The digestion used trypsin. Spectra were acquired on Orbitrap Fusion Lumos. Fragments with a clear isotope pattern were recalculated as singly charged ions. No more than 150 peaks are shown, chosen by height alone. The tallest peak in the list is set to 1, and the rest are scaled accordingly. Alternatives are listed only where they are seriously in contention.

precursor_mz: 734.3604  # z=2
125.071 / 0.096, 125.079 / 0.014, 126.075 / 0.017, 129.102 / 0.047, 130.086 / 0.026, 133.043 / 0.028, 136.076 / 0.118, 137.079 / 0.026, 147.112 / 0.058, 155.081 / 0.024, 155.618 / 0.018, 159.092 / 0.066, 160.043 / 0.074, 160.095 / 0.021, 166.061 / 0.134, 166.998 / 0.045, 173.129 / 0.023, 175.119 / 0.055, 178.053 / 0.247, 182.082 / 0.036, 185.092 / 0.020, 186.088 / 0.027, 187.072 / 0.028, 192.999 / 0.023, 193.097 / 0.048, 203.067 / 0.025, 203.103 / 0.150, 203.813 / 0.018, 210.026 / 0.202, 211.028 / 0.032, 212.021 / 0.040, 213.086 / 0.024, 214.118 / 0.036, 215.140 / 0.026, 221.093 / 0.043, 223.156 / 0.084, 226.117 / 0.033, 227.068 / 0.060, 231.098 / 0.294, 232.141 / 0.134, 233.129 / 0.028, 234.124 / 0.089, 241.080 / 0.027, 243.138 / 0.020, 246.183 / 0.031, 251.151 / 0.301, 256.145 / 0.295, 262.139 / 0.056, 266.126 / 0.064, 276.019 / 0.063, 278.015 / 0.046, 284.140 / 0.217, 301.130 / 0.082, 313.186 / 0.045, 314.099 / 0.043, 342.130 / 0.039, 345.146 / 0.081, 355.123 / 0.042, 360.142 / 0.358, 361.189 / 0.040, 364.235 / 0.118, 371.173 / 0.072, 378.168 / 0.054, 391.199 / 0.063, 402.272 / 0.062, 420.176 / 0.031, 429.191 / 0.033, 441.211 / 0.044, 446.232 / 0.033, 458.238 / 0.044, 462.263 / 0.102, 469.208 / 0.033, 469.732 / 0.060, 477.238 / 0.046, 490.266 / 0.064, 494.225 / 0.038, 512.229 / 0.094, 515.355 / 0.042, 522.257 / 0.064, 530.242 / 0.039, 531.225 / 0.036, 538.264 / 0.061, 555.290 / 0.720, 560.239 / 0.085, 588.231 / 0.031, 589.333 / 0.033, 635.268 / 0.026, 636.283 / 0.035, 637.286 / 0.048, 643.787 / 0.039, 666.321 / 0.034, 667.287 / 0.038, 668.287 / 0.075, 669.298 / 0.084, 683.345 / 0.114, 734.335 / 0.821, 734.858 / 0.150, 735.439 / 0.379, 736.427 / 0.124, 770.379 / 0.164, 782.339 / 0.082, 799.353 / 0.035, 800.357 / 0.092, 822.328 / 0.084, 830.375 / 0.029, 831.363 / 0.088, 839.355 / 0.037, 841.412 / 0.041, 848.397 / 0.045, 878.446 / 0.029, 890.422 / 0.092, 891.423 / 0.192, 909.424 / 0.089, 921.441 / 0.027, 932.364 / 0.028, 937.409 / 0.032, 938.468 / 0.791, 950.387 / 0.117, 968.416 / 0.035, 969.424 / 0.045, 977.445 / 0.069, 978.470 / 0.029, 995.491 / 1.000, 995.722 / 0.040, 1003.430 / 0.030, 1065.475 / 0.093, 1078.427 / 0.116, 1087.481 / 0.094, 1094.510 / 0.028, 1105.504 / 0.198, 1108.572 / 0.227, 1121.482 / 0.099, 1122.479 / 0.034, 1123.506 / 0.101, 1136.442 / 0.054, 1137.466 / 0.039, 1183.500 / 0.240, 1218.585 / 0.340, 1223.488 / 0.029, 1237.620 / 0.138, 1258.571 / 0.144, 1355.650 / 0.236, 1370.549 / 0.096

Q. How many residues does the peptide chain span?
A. 14 residues long.

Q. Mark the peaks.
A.
- 995.491: y10+
- 938.468: y9+
- 555.290: y5+
- 360.142: b3+
- 231.098: b2+
- 1108.572: y11+
- 770.379: y7+
- 203.103: a2+
- 1237.620: y12+
- 232.141: y2+
- 683.345: y6+
- 512.229: b5-H2O+
- 538.264: y5-NH3+
- 469.732: y9++
- 175.119: y1+
- 458.238: y4+
- 441.211: y4-NH3+
- 841.412: y8+
- 361.189: y3+
- 530.242: b5+
- 342.130: b3-H2O+
- 666.321: y6-NH3+
- 226.117: internal QP
- 978.470: y10-NH3+
- 187.072: internal EG
- 921.441: y9-NH3+
- 213.086: b2-H2O+
- 155.081: internal GP

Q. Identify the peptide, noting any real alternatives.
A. TEELGPASQPPEGR
Reliability: very strong

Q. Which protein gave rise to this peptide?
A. Retinoic acid-induced protein 1 (Rai1, Q61818), residues 1470 to 1483.